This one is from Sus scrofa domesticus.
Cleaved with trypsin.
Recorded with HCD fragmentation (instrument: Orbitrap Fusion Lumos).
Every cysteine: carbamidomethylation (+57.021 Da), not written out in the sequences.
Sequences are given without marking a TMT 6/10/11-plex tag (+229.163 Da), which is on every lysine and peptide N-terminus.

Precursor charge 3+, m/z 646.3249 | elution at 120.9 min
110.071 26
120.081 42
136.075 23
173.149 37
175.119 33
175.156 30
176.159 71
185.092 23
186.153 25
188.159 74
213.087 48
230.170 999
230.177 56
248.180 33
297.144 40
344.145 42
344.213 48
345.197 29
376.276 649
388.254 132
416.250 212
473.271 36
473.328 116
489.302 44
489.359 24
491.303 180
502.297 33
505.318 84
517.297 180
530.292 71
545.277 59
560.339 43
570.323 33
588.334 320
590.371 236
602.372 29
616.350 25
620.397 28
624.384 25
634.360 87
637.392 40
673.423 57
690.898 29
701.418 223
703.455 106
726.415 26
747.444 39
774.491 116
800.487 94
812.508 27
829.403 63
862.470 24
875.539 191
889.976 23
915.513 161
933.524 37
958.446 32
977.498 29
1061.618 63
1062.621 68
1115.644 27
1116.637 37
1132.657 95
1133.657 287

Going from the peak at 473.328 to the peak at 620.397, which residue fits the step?
The distance between the peaks is 147.069, which fits the residue mass of phenylalanine (F), 147.068.

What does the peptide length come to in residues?
The peptide is 12 residues long.

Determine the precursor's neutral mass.
First m/z − 1.00728, then × 3: 1935.953 Da.

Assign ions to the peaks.
376.276 y1; 473.328 y2; 620.397 y3; 344.213 b1; 530.292 b2; 829.403 b5; 958.446 b6; 502.297 a2; 120.081 immonium F; 230.170 whole tag

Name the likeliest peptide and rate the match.
NWPSDEM(+15.99)PDFPK [firm]
Likely co-fragmented peptide: WTAIVDK/2 at m/z 645.89, with 491.303 y2; 517.297 b2; 588.334 b3; 590.371 y3; 701.418 b4; 703.455 y4; 774.491 y5; 800.487 b5; 875.539 y6; 915.513 b6